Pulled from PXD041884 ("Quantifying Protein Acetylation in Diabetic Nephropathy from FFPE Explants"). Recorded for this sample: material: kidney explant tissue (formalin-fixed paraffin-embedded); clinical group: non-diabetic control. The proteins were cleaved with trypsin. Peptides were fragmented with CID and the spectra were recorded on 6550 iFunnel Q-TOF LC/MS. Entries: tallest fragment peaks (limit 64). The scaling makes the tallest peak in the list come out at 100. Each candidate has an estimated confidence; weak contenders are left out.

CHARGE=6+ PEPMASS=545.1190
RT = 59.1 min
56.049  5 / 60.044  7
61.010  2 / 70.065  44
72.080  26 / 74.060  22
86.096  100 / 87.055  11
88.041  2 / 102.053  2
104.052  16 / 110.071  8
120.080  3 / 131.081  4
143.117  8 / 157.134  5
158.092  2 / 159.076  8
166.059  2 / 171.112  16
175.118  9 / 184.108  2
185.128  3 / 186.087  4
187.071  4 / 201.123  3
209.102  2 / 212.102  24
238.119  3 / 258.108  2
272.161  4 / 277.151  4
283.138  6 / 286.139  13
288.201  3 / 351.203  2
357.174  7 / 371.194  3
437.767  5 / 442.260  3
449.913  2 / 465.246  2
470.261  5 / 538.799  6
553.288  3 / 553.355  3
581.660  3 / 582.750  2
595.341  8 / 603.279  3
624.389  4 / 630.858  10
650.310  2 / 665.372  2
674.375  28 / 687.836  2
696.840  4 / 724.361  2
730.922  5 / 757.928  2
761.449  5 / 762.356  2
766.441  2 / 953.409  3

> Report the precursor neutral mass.
With 1.00728 as the proton mass, (m/z − 1.00728) × 6 = 3264.670 Da.

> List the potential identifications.
VADALTNAVAHVDDMPNALSALSDLHAHKLR (prob. 0.99)

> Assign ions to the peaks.
- 175.118: y1
- 288.201: y2
- 553.355: y4
- 624.389: y5
- 761.449: y6
- 437.767: y7(2+)
- 538.799: y9(2+)
- 595.341: y10(2+)
- 630.858: y11(2+)
- 674.375: y12(2+)
- 449.913: y12(3+)
- 730.922: y13(2+)
- 766.441: y14(2+)
- 581.660: y16(3+)
- 171.112: b2
- 286.139: b3
- 357.174: b4
- 470.261: b5
- 696.840: b14(2+)
- 762.356: b15(2+)
- 158.092: y1-NH3
- 665.372: y12-H2O(2+)
- 757.928: y14-NH3(2+)
- 553.288: b6-H2O
- 687.836: b14-H2O(2+)
- 143.117: a2
- 131.081: internal SA-CO
- 157.134: internal AL-CO
- 159.076: internal SA
- 184.108: internal PN-CO
- 185.128: internal AL
- 186.087: internal NA
- 187.071: internal AD
- 201.123: internal LS
- 209.102: internal AH
- 212.102: internal PN
- 258.108: internal ADA
- 272.161: internal ALS
- 283.138: internal PNA
- 371.194: internal ADAL
- 60.044: immonium S
- 70.065: immonium P
- 72.080: immonium V
- 74.060: immonium T
- 86.096: immonium L/I
- 87.055: immonium N
- 104.052: immonium M
- 110.071: immonium H

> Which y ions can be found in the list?
y1, y2, y4, y5, y6, y7, y9, y10, y11, y12, y13, y14 and y16.